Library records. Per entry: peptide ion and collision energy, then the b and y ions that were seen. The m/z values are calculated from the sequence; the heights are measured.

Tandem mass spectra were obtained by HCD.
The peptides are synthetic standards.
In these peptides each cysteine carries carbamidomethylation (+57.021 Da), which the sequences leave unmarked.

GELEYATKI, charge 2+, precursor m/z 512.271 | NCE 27
132.102 | 170 [y1]
187.071 | 790 [b2]
260.197 | 280 [y2]
300.155 | 340 [b3]
361.245 | 220 [y3]
419.239 | 260 [y7^2]
429.198 | 170 [b4]
432.282 | 350 [y4]
446.724 | 20 [b8^2]
592.261 | 60 [b5]
595.345 | 1000 [y5]
663.298 | 60 [b6]
724.388 | 810 [y6]
764.346 | 90 [b7]
837.472 | 790 [y7]
892.441 | 30 [b8]

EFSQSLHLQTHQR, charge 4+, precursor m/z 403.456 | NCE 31
175.119 | 190 [y1]
220.622 | 100 [y3^2]
271.146 | 70 [y4^2]
303.178 | 310 [y2]
307.167 | 370 [y7^3]
335.175 | 50 [y5^2]
344.861 | 60 [y8^3]
373.872 | 170 [y9^3]
391.717 | 290 [y6^2]
440.236 | 310 [y3]
445.569 | 50 [y11^3]
460.246 | 1000 [y7^2]
516.789 | 170 [y8^2]
541.284 | 430 [y4]
560.305 | 690 [y9^2]
624.334 | 20 [y10^2]
667.850 | 70 [y11^2]
669.343 | 550 [y5]
782.427 | 510 [y6]
919.486 | 100 [y7]

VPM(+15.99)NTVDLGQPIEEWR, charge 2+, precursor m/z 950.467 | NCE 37
175.119 | 240 [y1]
197.128 | 110 [b2]
344.164 | 120 [b3]
361.198 | 610 [y2]
458.207 | 50 [b4]
490.241 | 260 [y3]
559.254 | 110 [b5]
619.283 | 180 [y4]
658.323 | 20 [b6]
732.367 | 40 [y5]
773.350 | 50 [b7]
829.420 | 1000 [y6]
957.479 | 120 [y7]
1014.500 | 890 [y8]
1127.584 | 880 [y9]
1242.611 | 860 [y10]
1341.680 | 430 [y11]
1442.727 | 180 [y12]
1539.736 | 90 [b14]
1556.770 | 260 [y13]

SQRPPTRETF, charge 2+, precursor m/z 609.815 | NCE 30
166.086 | 83 [y1]
216.098 | 222 [b2]
267.134 | 125 [y2]
372.199 | 833 [b3]
412.230 | 139 [b7^2]
424.219 | 181 [y7^2]
476.752 | 139 [b8^2]
502.270 | 56 [y8^2]
527.275 | 139 [b9^2]
847.431 | 1000 [y7]

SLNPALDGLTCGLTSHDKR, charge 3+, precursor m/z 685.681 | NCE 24
175.119 | 20 [y1]
201.123 | 190 [b2]
303.214 | 70 [y2]
315.166 | 110 [b3]
587.785 | 20 [y10^2]
596.340 | 10 [b6]
672.838 | 70 [y12^2]
730.352 | 150 [y13^2]
786.894 | 130 [y14^2]
822.412 | 100 [y15^2]
870.939 | 1000 [y16^2]
927.960 | 320 [y17^2]

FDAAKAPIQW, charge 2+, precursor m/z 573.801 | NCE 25
205.097 | 1000 [y1]
263.103 | 350 [b2]
333.156 | 120 [y2]
334.140 | 100 [b3]
351.184 | 30 [b7^2]
405.177 | 30 [b4]
407.727 | 40 [b8^2]
471.756 | 200 [b9^2]
533.272 | 30 [b5]
543.293 | 160 [y4]
604.309 | 150 [b6]
614.330 | 50 [y5]
701.362 | 60 [b7]
742.425 | 120 [y6]
813.462 | 150 [y7]
814.446 | 510 [b8]
884.499 | 320 [y8]
942.504 | 610 [b9]
999.526 | 120 [y9]

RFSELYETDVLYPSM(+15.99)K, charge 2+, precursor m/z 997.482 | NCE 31
147.113 | 36 [y1]
294.148 | 125 [y2]
381.180 | 54 [y3]
478.233 | 1000 [y4]
520.251 | 54 [b4]
571.262 | 71 [b9^2]
620.796 | 36 [b10^2]
633.336 | 36 [b5]
641.296 | 232 [y5]
754.380 | 71 [y6]
853.449 | 54 [y7]
925.441 | 71 [b7]
1026.489 | 36 [b8]
1069.523 | 36 [y9]
1141.516 | 357 [b9]
1240.584 | 232 [b10]
1353.668 | 375 [b11]
1516.732 | 714 [b12]
1700.817 | 18 [b14]

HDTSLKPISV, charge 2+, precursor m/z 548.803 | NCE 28
118.086 | 40 [y1]
205.118 | 230 [y2]
253.093 | 890 [b2]
318.202 | 30 [y3]
354.141 | 120 [b3]
390.206 | 330 [b7^2]
415.255 | 660 [y4]
441.173 | 100 [b4]
446.748 | 1000 [b8^2]
490.264 | 380 [b9^2]
543.350 | 130 [y5]
554.257 | 410 [b5]
656.434 | 40 [y6]
682.352 | 650 [b6]
743.466 | 90 [y7]
779.405 | 20 [b7]
844.514 | 480 [y8]
892.489 | 170 [b8]
959.541 | 430 [y9]

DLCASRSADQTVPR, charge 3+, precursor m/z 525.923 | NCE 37
175.119 | 80 [y1]
229.118 | 100 [b2]
272.172 | 210 [y2]
371.240 | 70 [y3]
389.149 | 30 [b3]
472.288 | 150 [y4]
515.275 | 30 [y9^2]
558.791 | 220 [y10^2]
594.310 | 620 [y11^2]
600.346 | 280 [y5]
674.325 | 1000 [y12^2]
715.373 | 60 [y6]
730.867 | 10 [y13^2]
786.410 | 40 [y7]
873.442 | 90 [y8]
976.415 | 20 [b9]